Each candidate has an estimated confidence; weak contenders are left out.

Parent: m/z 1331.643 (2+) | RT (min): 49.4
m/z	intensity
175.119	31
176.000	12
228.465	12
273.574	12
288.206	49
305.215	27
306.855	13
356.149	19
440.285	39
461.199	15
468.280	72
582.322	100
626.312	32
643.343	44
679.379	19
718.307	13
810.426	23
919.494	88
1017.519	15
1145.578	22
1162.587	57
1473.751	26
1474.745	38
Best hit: (tmtpro)-YNPMYSEPVDQDYLPEELR [almost certain, 99%]
PTMs: a TMTpro tag on the N-terminus; Monoisotopic mass: 2661.2593 Da; Backbone bonds with an ion: 10 of 18; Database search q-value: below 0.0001; Measured neutral mass: 2661.271 Da; Order not fixed by the main ion series: Y5-E7, P8-D10, Q11-D12, Y13-L14, P15-E17
Fragment matches: 582.322 -> b2 | 919.494 -> y7 | 468.280 -> b1 | 1162.587 -> y9 | 288.206 -> y2 | 643.343 -> y5 | 440.285 -> a1 | 1474.745 -> y12 isotope | 626.312 -> y5-NH3 | 175.119 -> y1 | 305.215 -> cleaved tag | 1473.751 -> y12 | 810.426 -> b4 | 1145.578 -> y9-NH3 | 356.149 -> PEE internal | 679.379 -> b3 | 718.307 -> PVDQDY internal

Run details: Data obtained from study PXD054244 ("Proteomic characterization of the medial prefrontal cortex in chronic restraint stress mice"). Sample species: Mus musculus. Sample details: material: medial prefrontal cortex. Proteolytic enzyme: trypsin. The peptides were measured on Orbitrap Fusion Lumos.